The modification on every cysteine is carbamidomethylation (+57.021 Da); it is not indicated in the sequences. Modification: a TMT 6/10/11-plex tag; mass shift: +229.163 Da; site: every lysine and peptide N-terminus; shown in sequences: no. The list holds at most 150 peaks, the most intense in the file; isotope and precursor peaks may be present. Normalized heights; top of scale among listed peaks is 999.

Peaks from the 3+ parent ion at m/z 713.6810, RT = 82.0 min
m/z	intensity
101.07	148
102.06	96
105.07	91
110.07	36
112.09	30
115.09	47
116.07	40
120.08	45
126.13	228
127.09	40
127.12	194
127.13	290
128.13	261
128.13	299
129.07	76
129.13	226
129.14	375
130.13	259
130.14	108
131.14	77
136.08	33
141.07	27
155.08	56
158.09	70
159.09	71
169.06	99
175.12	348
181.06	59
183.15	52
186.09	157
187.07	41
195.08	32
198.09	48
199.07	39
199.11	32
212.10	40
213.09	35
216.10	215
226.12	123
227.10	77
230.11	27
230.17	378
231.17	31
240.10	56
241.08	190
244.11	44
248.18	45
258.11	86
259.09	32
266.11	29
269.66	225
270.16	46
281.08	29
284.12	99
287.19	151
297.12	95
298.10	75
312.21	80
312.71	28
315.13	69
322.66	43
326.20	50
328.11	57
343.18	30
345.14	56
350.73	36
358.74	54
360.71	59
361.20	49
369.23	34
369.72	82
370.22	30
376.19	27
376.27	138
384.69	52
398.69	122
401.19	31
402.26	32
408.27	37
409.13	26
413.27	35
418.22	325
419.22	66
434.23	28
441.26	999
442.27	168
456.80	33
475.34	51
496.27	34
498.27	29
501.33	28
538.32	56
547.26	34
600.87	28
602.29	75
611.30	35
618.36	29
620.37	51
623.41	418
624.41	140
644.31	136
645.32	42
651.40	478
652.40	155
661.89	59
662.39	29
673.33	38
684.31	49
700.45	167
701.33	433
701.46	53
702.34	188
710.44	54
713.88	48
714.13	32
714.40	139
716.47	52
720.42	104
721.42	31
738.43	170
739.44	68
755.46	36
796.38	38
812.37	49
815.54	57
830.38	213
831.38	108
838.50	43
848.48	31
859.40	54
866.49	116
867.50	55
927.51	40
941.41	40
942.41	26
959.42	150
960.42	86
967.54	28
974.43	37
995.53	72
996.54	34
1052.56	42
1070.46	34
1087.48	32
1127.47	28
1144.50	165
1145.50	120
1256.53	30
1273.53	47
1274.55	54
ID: GPGPISQEGQEEGPEGWR
Posterior probability: 99%
Formula: C89[13C]4H140N25[15N]O32
Monoisotopic mass: 2138.0232 Da
Explained intensity: 76%
From protein: MICAL-like protein 2 (Micall2, Q3TN34)
Species: Mus musculus
Observed mass: 2138.021 Da
Peak annotations: 101.07 = imm(Q), 102.06 = imm(E), 112.09 = imm(R-NH3), 126.13 = reporter, 127.09 = int(PG-CO), 127.12 = reporter, 127.13 = reporter, 128.13 = reporter, 128.13 = reporter, 129.13 = reporter, 129.14 = reporter, 130.13 = reporter, 130.14 = reporter, 131.14 = reporter, 155.08 = int(PG), 158.09 = y1-NH3, 159.09 = imm(W), 169.06 = int(EG-H2O), 175.12 = y1, 186.09 = int(GQ), 187.07 = int(EG), 198.09 = int(SQ-H2O), 199.11 = int(PE-CO), 216.10 = int(SQ), 227.10 = int(PE), 230.11 = int(QE-CO), 230.17 = intact tag, 231.17 = intact tag iso1, 240.10 = int(QE-H2O), 241.08 = int(EE-H2O), 244.11 = int(GW), 258.11 = int(QE), 259.09 = int(EE), 266.11 = int(EGP-H2O), 284.12 = int(EGP), 287.19 = b1, 297.12 = int(QEG-H2O), 315.13 = int(QEG), 322.66 = y5++, 345.14 = int(SQE), 361.20 = y2, 401.19 = y3-NH3, 413.27 = a3, 418.22 = y3, 419.22 = y3 iso1, 441.26 = b3, 442.27 = b3 iso1, 538.32 = b4, 547.26 = y4, 623.41 = a5, 624.41 = a5 iso1, 644.31 = y5, 645.32 = y5 iso1, 651.40 = b5, 652.40 = b5 iso1, 684.31 = y6-NH3, 701.33 = y6, 702.34 = y6 iso1, 710.44 = a6, 720.42 = b6-H2O, 721.42 = b6-H2O iso1, 738.43 = b6, 739.44 = b6 iso1, 812.37 = y7-H2O, 830.38 = y7, 831.38 = y7 iso1, 838.50 = a7, 848.48 = b7-H2O, 866.49 = b7, 867.50 = b7 iso1, 941.41 = y8-H2O, 942.41 = y8-H2O iso1, 959.42 = y8, 960.42 = y8 iso1, 967.54 = a8, 995.53 = b8, 996.54 = b8 iso1, 1052.56 = b9, 1070.46 = y9-NH3, 1087.48 = y9, 1127.47 = y10-NH3, 1144.50 = y10, 1145.50 = y10 iso1, 1273.53 = y11, 1274.55 = y11 iso1

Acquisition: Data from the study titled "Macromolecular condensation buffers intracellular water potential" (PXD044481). Species: Mus musculus. Sample conditions: material: primary lung fibroblasts; tmt channels: control, hypoosmotic, hyperosmotic, low temperature, high temperature (duplicates) mixed in one run. Digested with trypsin. The spectra come from Q Exactive, and fragmentation was by HCD.